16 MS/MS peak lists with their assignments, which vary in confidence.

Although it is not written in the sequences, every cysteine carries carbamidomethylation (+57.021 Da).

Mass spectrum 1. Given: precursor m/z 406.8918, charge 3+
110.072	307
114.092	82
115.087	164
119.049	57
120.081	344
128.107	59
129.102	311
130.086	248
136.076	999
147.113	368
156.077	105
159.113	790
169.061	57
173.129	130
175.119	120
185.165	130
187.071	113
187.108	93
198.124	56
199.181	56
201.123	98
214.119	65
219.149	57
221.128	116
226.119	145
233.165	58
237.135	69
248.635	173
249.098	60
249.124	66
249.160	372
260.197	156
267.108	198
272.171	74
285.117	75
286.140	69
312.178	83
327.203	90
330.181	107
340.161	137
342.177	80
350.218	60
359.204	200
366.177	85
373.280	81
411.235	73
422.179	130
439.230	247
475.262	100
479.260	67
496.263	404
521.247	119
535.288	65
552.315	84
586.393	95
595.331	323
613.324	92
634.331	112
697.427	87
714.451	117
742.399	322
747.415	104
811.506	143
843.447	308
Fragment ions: 175.12 y1 +R, 272.17 y2 +P, 359.20 y3 +S, 496.26 y4 +H, 248.64 y4(2+), 595.33 y5 +V, 742.40 y6 +F, 843.45 y7 +T, 342.18 y3-NH3, 249.16 a2, 110.07 immonium H, 120.08 immonium F, 136.08 immonium Y
Assignment: YIVTFVHSPR
ID confidence: very strong, 98%
Theoretical neutral mass: 1217.6557 Da | Error: -1.7 ppm | Intensity explained: 39% | Neutral mass: 1217.654 Da

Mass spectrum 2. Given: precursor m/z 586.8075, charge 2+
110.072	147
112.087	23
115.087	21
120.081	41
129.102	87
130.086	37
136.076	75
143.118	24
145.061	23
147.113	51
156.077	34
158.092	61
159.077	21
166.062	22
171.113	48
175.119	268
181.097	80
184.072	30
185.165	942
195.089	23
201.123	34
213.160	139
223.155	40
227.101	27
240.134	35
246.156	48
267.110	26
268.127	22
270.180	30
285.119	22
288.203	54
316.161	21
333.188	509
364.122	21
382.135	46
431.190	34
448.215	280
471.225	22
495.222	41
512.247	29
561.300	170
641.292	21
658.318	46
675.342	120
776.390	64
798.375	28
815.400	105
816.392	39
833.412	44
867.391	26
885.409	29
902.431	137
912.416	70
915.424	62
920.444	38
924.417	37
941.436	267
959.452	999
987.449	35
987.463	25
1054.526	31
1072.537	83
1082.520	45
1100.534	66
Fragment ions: no ion series assigned
Assignment: unassigned
Neutral mass: 1171.600 Da

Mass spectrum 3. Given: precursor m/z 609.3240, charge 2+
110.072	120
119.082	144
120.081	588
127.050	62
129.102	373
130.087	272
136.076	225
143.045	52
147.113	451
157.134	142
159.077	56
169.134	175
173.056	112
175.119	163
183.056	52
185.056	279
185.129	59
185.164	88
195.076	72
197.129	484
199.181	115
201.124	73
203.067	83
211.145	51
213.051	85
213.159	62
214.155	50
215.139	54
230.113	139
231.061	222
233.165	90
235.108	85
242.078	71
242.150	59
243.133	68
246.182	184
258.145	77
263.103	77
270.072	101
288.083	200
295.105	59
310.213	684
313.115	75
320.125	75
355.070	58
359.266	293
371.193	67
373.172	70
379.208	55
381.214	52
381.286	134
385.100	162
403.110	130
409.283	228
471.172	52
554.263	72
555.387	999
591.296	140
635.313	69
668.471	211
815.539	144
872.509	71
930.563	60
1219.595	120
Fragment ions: no ion series assigned
Assignment: unidentified
Neutral mass: 1216.633 Da

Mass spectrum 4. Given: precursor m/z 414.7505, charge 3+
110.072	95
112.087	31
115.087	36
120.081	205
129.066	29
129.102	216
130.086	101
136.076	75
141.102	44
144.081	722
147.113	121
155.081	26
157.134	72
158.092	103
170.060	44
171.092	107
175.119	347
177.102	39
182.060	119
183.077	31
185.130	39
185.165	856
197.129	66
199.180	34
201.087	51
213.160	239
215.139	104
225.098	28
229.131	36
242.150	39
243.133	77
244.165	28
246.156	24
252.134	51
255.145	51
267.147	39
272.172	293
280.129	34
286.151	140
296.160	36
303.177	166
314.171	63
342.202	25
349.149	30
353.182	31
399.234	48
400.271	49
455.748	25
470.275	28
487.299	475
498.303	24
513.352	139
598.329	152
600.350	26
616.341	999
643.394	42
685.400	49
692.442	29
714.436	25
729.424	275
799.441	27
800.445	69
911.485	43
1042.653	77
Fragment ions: no ion series assigned
Assignment: no confident match
Neutral mass: 1241.230 Da

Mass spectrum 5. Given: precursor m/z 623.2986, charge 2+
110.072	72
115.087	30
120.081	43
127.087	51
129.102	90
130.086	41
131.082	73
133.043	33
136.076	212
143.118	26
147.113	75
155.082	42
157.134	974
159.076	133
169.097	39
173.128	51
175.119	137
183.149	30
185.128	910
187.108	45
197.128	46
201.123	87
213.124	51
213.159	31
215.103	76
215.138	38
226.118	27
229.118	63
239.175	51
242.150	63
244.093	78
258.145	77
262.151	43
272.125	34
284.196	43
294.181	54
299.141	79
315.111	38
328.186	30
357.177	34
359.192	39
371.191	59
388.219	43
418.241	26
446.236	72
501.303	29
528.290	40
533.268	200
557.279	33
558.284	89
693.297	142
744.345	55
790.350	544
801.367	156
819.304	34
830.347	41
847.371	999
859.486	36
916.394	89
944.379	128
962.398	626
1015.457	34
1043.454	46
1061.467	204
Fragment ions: no ion series assigned
Assignment: not identified
Neutral mass: 1244.583 Da

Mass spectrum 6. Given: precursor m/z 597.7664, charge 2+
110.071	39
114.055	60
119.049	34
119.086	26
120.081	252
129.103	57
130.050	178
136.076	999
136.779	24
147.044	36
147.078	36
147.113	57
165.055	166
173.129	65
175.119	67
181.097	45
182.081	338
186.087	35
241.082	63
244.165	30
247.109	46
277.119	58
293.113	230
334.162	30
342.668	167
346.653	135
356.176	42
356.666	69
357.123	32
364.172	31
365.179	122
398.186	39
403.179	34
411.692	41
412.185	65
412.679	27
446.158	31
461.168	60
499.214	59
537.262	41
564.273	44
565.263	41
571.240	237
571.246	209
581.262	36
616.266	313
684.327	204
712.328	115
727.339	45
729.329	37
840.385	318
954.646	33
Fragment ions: no ion series assigned
Assignment: unidentified
Neutral mass: 1193.518 Da

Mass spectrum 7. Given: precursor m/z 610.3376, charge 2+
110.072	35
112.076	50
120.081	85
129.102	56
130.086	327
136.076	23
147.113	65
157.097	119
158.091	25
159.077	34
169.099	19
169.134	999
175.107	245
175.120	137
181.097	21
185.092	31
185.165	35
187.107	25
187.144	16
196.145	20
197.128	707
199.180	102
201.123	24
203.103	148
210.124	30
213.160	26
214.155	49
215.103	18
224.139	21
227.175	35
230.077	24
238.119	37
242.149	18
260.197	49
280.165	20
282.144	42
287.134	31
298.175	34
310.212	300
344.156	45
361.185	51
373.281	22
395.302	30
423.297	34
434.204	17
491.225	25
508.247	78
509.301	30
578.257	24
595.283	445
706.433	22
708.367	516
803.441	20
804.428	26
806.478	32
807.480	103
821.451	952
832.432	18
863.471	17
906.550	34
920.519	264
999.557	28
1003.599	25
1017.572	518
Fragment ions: no ion series assigned
Assignment: not identified
Neutral mass: 1218.661 Da

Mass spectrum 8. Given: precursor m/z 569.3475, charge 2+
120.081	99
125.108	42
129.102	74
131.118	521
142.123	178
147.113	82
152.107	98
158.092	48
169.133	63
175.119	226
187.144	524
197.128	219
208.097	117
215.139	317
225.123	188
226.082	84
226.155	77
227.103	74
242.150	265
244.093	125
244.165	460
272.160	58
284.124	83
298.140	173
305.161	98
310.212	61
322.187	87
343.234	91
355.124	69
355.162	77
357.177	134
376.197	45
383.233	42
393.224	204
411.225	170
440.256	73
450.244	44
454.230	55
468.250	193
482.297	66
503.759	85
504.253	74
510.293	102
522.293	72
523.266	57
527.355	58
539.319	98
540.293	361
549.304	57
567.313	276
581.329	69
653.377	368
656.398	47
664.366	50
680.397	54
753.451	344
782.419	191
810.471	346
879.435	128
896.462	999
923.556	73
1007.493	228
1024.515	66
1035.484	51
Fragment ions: no ion series assigned
Assignment: no peptide assigned
Neutral mass: 1136.680 Da

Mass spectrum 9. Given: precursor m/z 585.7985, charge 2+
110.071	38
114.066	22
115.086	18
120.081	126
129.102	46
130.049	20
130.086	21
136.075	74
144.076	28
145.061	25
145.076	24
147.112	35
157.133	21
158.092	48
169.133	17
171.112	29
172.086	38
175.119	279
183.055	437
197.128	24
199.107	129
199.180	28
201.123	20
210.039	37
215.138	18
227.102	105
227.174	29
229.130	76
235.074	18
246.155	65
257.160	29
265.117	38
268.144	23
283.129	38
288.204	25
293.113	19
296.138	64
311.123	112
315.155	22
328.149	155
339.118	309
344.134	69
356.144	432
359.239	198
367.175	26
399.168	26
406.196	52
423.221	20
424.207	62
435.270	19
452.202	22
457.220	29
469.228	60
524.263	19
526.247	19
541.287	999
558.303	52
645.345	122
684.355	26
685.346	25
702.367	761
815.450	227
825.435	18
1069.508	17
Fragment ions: no ion series assigned
Assignment: not identified
Neutral mass: 1169.582 Da

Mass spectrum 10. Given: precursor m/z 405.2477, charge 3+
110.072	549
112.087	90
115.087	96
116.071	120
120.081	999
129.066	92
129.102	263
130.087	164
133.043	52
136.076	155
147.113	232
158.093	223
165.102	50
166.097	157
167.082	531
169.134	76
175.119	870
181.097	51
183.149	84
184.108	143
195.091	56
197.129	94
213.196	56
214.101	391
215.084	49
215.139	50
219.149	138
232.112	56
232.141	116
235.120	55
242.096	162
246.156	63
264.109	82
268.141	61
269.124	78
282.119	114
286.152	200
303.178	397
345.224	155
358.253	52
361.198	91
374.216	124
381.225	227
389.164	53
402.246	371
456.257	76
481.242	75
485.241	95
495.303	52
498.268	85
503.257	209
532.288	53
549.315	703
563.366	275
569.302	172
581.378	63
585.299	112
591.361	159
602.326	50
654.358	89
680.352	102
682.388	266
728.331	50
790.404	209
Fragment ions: no ion series assigned
Assignment: no peptide assigned
Neutral mass: 1212.721 Da

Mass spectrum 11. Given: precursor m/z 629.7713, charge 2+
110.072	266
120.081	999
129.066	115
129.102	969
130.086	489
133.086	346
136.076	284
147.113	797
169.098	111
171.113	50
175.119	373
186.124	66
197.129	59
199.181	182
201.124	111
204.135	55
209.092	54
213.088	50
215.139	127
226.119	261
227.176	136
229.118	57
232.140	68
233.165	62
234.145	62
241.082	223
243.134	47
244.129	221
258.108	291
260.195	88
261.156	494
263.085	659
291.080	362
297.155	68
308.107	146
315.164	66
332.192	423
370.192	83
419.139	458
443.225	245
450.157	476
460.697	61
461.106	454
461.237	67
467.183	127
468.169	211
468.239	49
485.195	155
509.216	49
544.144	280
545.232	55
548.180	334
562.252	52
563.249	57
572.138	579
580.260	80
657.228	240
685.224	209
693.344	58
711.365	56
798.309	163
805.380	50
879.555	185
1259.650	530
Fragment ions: no ion series assigned
Assignment: unidentified
Neutral mass: 1257.528 Da

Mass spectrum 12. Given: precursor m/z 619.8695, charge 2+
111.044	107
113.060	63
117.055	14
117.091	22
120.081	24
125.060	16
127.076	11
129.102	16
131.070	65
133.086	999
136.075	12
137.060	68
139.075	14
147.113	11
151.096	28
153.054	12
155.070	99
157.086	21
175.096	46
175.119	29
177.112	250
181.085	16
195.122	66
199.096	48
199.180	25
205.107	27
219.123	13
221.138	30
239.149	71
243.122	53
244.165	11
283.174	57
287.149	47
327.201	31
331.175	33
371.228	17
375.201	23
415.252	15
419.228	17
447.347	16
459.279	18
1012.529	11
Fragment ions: no ion series assigned
Assignment: no reliable match
Neutral mass: 1237.724 Da

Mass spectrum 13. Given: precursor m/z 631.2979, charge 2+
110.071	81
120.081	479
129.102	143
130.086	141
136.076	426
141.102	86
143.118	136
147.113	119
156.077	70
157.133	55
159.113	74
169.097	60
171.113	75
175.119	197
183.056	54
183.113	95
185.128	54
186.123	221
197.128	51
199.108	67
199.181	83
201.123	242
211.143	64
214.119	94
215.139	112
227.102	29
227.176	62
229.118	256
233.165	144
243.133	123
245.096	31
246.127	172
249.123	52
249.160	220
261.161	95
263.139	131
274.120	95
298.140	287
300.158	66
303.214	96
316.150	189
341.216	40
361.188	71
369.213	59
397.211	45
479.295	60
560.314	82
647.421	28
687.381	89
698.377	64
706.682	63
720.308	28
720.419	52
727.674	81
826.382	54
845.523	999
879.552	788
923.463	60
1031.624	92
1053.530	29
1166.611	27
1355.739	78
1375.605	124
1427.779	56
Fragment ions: no ion series assigned
Assignment: not identified
Neutral mass: 1260.581 Da

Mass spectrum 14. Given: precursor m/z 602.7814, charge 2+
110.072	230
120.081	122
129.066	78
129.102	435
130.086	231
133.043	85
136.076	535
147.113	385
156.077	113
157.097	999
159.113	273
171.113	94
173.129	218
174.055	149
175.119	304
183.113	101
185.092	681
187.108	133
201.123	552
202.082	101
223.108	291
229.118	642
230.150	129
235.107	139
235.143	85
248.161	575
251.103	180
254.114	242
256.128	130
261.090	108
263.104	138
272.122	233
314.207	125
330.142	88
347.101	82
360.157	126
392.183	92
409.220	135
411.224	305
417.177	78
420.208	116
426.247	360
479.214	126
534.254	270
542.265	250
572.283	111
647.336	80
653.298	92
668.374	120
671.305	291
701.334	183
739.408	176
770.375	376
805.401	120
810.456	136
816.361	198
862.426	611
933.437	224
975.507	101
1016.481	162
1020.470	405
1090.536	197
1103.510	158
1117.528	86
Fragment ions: 147.11 y1 +K, 248.16 y2 +T, 411.22 y3 +Y, 542.27 y4 +M, 671.31 y5 +E, 770.38 y6 +V, 933.44 y7 +Y, 1020.47 y8 +S, 1117.53 y9 +P, 185.09 b2 +SP, 272.12 b3 +S, 534.25 b5 +YV, 129.10 y1-H2O, 130.09 y1-NH3, 230.15 y2-H2O, 653.30 y5-H2O, 254.11 b3-H2O, 417.18 b4-H2O, 157.10 a2, 201.12 internal VE-CO, 223.11 internal SY-CO, 229.12 internal VE, 251.10 internal SY, 261.09 internal EM, 360.16 internal VEM, 392.18 internal YVE, 479.21 internal SYVE, 136.08 immonium Y
Assignment: SPSYVEMYTK
ID confidence: very strong, 98%
Theoretical neutral mass: 1203.5482 Da | Error: +0.1 ppm | Intensity explained: 61% | Neutral mass: 1203.548 Da

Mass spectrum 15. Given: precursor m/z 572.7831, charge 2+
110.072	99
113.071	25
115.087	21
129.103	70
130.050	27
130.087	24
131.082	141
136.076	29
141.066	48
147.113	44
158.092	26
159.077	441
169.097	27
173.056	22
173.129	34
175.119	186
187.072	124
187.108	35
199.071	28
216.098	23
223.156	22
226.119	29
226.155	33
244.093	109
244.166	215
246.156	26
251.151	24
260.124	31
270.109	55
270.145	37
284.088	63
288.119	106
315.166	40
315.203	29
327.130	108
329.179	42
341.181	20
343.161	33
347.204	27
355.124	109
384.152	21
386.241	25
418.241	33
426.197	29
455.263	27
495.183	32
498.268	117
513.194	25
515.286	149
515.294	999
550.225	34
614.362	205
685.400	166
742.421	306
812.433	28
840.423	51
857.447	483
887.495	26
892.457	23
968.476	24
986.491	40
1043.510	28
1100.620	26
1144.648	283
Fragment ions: no ion series assigned
Assignment: not identified
Neutral mass: 1143.552 Da

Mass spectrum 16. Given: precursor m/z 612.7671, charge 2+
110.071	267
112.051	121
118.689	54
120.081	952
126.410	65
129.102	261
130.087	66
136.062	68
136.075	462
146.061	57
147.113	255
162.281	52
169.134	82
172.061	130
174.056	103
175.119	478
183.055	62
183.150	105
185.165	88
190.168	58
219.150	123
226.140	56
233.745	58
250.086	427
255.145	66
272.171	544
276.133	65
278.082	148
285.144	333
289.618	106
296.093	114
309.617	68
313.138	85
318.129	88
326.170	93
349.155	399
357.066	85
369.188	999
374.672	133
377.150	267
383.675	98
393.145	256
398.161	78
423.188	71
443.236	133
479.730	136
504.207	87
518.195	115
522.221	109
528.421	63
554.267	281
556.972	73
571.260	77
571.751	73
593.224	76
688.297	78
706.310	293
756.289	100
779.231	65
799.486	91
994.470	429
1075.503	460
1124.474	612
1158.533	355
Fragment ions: no ion series assigned
Assignment: unidentified
Neutral mass: 1223.520 Da

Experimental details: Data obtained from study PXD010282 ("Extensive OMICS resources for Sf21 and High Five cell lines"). The study covers Spodoptera frugiperda and Trichoplusia ni. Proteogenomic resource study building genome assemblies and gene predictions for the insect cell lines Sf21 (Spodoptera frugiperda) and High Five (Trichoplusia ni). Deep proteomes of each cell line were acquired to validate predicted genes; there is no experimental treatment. The protease used was trypsin. Note that fragments of known charge are reported as if singly charged.